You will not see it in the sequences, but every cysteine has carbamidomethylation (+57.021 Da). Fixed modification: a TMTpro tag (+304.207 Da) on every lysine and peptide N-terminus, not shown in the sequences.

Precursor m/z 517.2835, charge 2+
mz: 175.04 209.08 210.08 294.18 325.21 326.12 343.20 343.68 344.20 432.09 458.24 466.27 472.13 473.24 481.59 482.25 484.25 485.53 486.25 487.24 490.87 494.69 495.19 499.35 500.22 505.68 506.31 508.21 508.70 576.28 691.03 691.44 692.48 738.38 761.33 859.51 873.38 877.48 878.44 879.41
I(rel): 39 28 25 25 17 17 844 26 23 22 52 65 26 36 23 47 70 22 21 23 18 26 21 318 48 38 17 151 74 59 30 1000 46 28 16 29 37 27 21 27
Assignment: AAEDPAR
Posterior probability: 98%
Close rivals: none found
Modified residues: only the fixed ones; Calculated monoisotopic mass: 1032.5525 Da; Mass error: -0.0 ppm; Share of listed intensity explained: 65%; Backbone bonds with an ion: 4 of 6; Source protein: Acetoacetyl-CoA synthetase (KY5_1122c, A0A291Q302); Organism: Streptomyces formicae; Precursor neutral mass: 1032.552 Da; Residues whose order the peaks leave open: A1-A2, P5-A6
Ions assigned: 175.04 = y1, 294.18 = y5^2, 325.21 = y3-H2O, 343.20 = y3, 458.24 = y4, 508.21 = p-H2O^2, 576.28 = b3, 691.44 = b4, 692.48 = b4 iso1, 859.51 = b6

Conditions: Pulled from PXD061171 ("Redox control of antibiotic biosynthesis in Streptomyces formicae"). The sample was obtained from Streptomyces formicae. Experimental condition: material: whole-cell biomass; medium: SFM agar; time: 5 days growth. The proteins underwent trypsin digestion. Fragment spectra were generated by CID and measured on Orbitrap Eclipse. Fragment masses are of low resolution, good to about 0.5 m/z.